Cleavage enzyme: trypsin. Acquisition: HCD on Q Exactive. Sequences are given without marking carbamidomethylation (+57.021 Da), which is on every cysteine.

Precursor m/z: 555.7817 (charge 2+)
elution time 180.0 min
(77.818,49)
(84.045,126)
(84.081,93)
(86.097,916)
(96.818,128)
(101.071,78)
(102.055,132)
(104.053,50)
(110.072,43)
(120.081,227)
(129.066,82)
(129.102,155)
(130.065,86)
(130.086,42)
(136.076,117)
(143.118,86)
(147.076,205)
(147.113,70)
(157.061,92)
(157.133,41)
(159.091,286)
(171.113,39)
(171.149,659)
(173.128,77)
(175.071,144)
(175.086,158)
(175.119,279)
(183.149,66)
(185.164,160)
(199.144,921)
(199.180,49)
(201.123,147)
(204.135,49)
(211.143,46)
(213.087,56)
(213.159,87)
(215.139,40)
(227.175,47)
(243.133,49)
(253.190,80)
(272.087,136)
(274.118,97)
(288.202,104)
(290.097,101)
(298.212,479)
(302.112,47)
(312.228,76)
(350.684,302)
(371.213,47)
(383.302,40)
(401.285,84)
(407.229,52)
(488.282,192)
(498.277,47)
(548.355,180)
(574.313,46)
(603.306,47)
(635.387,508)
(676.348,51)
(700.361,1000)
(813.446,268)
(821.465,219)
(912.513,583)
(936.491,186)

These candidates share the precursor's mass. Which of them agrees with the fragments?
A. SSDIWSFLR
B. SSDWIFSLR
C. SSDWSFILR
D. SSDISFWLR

Option: C; peptide: SSDWSFILR.

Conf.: 0.99
Interpreted peaks: Imm-L/I (86.097), Imm-F (120.081), a2 (147.076), b2-H2O (157.061), Imm-W (159.091), b2 (175.071), y1 (175.119), b3-H2O (272.087), y2 (288.202), b3 (290.097), y3 (401.285), y4 (548.355), y5 (635.387), y6 (821.465), y7 (936.491)